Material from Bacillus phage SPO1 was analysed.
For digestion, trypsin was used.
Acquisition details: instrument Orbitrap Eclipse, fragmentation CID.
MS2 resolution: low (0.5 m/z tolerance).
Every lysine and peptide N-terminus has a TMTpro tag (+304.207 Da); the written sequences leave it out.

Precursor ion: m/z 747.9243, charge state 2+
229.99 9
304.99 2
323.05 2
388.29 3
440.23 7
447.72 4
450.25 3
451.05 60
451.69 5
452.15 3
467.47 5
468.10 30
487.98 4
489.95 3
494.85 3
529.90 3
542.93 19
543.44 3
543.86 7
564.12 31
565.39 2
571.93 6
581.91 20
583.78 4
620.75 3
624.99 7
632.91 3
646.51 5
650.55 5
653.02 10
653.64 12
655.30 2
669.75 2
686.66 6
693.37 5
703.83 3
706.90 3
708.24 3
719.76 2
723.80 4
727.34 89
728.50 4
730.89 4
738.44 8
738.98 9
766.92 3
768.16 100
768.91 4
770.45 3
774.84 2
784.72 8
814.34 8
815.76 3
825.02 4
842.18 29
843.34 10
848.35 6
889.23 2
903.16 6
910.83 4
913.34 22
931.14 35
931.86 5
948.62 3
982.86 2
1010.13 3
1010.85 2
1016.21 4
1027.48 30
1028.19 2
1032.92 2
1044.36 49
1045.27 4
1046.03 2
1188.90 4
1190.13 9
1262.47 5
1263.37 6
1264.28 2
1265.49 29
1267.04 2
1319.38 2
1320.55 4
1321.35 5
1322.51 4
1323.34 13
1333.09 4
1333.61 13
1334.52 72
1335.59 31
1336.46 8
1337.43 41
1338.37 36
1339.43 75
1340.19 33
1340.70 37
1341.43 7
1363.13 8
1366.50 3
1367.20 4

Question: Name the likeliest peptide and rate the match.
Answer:
#1 YNADYIK (prob. 99%)

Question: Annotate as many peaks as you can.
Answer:
- y1, 451.05
- b1, 468.10
- y2, 564.12
- b2, 581.91
- b3, 653.02
- y3, 727.34
- y3 iso1, 728.50
- precursor-18(2+), 738.98
- b4, 768.16
- y4, 842.18
- y4 iso1, 843.34
- y5, 913.34
- b5, 931.14
- y6, 1027.48
- b6, 1044.36
- b6 iso1, 1045.27